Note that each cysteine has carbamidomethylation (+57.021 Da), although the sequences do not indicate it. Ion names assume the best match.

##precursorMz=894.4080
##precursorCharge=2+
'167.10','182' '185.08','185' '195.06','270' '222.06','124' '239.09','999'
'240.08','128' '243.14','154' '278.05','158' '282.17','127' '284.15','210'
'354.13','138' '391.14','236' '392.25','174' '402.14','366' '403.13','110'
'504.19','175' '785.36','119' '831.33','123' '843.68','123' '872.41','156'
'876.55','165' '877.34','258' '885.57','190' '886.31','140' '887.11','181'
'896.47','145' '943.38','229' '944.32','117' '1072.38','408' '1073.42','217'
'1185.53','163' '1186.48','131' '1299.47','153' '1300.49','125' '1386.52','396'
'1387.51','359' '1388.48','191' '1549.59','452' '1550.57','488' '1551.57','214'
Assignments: 167.10 (y1-H2O), 185.08 (y1), 222.06 (b2-NH3), 239.09 (b2), 284.15 (y2), 402.14 (b3), 403.13 (b3 13C), 872.41 (y7), 885.57 (prec-H2O 2+), 886.31 (prec-NH3 2+), 943.38 (y8), 944.32 (y8 13C), 1072.38 (y9), 1073.42 (y9 13C), 1185.53 (y10), 1186.48 (y10 13C), 1299.47 (y11), 1300.49 (y11 13C), 1386.52 (y12), 1387.51 (y12 13C), 1549.59 (y13), 1550.57 (y13 13C)
Hits:
1. THYSNIEANESEEVR[+10.0083] | almost certain
Modified residues: a heavy SILAC label on R15 | Calculated mass: 1786.7997 Da | Matched intensity: 66% | Bond coverage: 9 of 14 | Taxon: Homo sapiens | Neutral mass: 1786.801 Da | Order not fixed by the main ion series: T1-H2, N9-E13

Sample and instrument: Taxonomy: Homo sapiens. Instrument: Orbitrap Fusion. Fragment masses are of low resolution, good to about 0.5 m/z.